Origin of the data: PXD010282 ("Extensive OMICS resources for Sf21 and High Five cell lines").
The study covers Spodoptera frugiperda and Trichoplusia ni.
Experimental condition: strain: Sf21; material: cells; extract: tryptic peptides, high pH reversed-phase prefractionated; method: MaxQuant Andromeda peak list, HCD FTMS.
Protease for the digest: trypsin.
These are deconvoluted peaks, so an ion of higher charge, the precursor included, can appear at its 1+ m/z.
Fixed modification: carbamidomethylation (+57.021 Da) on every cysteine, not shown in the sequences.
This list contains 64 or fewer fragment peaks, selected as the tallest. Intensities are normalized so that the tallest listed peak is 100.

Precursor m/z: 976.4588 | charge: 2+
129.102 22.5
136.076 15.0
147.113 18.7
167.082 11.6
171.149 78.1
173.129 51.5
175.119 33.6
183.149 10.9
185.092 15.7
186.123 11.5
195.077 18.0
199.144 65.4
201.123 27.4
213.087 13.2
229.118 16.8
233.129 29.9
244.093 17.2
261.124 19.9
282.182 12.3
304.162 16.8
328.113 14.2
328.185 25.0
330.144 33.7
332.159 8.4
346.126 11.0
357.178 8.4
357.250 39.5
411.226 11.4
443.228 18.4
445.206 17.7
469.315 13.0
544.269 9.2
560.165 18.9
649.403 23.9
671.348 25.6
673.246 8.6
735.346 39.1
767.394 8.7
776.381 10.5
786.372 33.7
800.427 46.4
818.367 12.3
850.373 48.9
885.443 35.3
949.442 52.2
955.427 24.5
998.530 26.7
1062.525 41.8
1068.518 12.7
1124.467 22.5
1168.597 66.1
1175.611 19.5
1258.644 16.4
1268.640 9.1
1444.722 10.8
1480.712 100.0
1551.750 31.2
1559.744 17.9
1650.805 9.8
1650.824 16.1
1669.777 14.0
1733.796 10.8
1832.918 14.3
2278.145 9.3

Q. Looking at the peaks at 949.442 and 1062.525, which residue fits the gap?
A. The two peaks differ by 113.083; this matches leucine or isoleucine (L/I), residue mass 113.084.

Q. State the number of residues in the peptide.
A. Length: 17 residues.

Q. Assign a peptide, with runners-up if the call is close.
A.
1. SIQDGEM(+15.99)LLVDGM(+15.99)NLER (almost certain)

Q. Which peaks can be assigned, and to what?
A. 173.129 (a2); 175.119 (y1); 201.123 (b2); 304.162 (y2); 328.185 (LVD internal); 357.178 (IQD internal); 671.348 (y6-CH4SO); 735.346 (y6); 786.372 (y7-CH4SO); 850.373 (y7); 885.443 (y8-CH4SO); 949.442 (y8); 998.530 (y9-CH4SO); 1062.525 (y9); 1175.611 (y10); 1258.644 (y11-CH4SO); 1559.744 (y14-CH4SO); 1733.796 (y15-H2O)

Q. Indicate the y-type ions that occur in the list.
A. y1, y2, y6, y7, y8, y9 and y10.